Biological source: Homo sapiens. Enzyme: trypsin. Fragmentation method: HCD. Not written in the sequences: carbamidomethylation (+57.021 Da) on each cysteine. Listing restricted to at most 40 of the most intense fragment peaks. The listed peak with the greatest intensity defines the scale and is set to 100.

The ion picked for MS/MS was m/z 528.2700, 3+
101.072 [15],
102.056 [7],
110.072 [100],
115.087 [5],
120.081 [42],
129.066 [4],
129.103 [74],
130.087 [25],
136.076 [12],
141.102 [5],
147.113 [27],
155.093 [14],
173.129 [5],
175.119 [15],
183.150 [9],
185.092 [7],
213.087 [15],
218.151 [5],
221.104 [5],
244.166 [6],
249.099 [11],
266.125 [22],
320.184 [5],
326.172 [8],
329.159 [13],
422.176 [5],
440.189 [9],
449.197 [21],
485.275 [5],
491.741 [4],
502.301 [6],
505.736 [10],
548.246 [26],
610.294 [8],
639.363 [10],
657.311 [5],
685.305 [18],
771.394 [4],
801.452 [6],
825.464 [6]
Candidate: HQSSIGFSVHQNLK as its M+1 isotope
P(correct): 0.90
Other possibilities: -
Modified residues: none
Theoretical neutral mass: 1580.8059 Da
Explained intensity: 62%
Bond coverage: 7 of 13
Protein match: Serine-protein kinase ATM (ATM, Q13315)
Measured neutral mass: 1581.788 Da (M+1 peak)
Stretches of unproven order: H1-Q2, I5-G6, S8-V9, Q11-L13
Annotated peaks: y1 (147.113); y4 (502.301); y5 (639.363); y5^2+ (320.184); y7 (825.464); b2 (266.125); b4 (440.189); b6 (610.294); y1-H2O (129.103); y1-NH3 (130.087); y4-NH3 (485.275); b2-NH3 (249.099); b4-H2O (422.176); imm Q (101.072); imm H (110.072); imm F (120.081)